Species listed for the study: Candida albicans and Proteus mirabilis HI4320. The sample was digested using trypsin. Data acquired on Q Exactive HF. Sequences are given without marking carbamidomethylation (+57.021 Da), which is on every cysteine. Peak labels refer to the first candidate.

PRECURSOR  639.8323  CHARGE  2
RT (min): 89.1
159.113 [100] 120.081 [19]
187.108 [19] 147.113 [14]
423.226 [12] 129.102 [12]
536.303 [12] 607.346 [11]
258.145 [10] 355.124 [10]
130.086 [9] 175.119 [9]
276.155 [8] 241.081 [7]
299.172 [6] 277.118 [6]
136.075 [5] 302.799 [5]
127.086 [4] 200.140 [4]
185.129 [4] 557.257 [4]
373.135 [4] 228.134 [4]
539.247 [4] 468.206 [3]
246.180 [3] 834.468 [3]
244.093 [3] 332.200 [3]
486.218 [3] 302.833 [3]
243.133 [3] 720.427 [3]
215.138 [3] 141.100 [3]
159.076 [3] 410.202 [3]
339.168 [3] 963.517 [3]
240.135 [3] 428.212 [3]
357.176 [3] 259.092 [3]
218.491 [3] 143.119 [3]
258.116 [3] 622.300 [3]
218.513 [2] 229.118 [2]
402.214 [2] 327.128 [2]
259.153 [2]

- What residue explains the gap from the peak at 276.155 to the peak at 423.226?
  The gap amounts to 147.071; the matching residue is phenylalanine (F) at residue mass 147.068.

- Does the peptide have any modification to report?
  No, there is none to report.

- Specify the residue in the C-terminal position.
  Lysine, written K.

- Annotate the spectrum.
  120.081 = immonium F, 129.102 = y(1)-18, 130.086 = y(1)-17, 147.113 = y(1), 159.113 = a(2), 185.129 = LA internal, 187.108 = b(2), 200.140 = NL-28 internal, 228.134 = NL internal, 229.118 = VE internal, 241.081 = EE-18 internal, 244.093 = EN internal, 258.145 = y(2)-18, 259.092 = EE internal, 276.155 = y(2), 277.118 = FE internal, 299.172 = NLA internal, 339.168 = ENL-18 internal, 355.124 = EEN-18 internal, 357.176 = ENL internal, 373.135 = EEN internal, 423.226 = y(3), 428.212 = ENLA internal, 486.218 = EENL internal, 536.303 = y(4), 607.346 = y(5), 720.427 = y(6), 834.468 = y(7), 963.517 = y(8)

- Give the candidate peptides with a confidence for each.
  SVEENLALFEK (secure)

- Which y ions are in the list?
  y1, y2, y3, y4, y5, y6, y7 and y8.

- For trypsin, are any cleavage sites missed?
  No missed cleavages.